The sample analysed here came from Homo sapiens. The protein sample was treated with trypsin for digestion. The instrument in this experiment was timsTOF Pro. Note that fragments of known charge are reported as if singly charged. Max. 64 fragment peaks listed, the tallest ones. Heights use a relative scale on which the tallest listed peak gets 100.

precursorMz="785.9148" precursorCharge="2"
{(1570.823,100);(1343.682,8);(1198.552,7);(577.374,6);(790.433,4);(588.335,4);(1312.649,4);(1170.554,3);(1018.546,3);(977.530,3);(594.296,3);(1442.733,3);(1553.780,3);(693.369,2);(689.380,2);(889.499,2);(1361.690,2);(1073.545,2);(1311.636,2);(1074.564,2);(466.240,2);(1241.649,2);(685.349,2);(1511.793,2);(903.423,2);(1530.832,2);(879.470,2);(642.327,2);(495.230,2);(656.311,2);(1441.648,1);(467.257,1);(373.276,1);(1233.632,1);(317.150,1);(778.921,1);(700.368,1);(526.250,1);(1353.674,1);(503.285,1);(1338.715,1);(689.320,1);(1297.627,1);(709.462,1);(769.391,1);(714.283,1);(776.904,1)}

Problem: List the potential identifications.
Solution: KAEHQVGEDGFLLK (confidence 99%)

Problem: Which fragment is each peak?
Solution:
  1570.823 p
  1198.552 b11
  577.374 y5
  1170.554 a11
  977.530 y9
  594.296 b5
  1442.733 y13
  693.369 b6
  1311.636 b12
  466.240 b4
  656.311 b12 2+
  373.276 y3
  526.250 b10 2+
  1353.674 y12-H2O
  776.904 p-H2O 2+

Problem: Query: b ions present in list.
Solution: b4, b5, b6, b10, b11 and b12.